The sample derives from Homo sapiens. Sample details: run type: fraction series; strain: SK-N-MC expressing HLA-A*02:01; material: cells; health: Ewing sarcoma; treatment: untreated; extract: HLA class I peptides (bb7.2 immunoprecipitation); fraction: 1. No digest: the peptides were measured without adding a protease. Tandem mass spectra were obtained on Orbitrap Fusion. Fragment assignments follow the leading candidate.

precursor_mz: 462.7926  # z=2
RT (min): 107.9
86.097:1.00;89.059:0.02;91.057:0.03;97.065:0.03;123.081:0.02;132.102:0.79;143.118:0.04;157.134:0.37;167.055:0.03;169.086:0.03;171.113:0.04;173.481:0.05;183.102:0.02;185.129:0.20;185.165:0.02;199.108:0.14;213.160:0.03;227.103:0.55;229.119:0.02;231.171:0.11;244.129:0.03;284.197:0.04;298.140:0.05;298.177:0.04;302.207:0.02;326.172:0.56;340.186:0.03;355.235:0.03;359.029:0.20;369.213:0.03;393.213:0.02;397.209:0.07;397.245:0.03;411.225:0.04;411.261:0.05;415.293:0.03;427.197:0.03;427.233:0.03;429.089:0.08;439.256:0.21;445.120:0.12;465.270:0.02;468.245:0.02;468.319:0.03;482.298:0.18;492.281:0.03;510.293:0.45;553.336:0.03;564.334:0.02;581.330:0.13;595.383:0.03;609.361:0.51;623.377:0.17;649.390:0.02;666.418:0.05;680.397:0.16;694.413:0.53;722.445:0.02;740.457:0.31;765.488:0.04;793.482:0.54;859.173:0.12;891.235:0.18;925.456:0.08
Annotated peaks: Imm-L/I (86.10) | y(1) (132.10) | internal AV-CO (143.12) | a(2) (157.13) | internal AV (171.11) | b(2) (185.13) | internal PE-CO (199.11) | y(2)-H2O (213.16) | internal PE (227.10) | internal EV (229.12) | y(2) (231.17) | y(3)-H2O (284.20) | y(3) (302.21) | internal PEV (326.17) | internal LPE (340.19) | b(4)-H2O (393.21) | b(4) (411.23) | y(4) (415.29) | internal LPEV (439.26) | a(5) (482.30) | b(5)-H2O (492.28) | b(5) (510.29) | a(6) (595.38) | internal PEVLAV (609.36) | b(6) (623.38) | a(7) (666.42) | b(7) (694.41) | y(7)-H2O (722.45) | y(7) (740.46) | a(8) (765.49) | b(8) (793.48)
Likeliest peptide: ALPEVLAVI (confidence 0.99)
Mods: none; Error: +1.6 ppm; Share of listed intensity explained: 79%; Protein match: RNA cytidine acetyltransferase (NAT10, Q9H0A0); Position in protein: 569-577; Species: Homo sapiens; Observed mass: 923.571 Da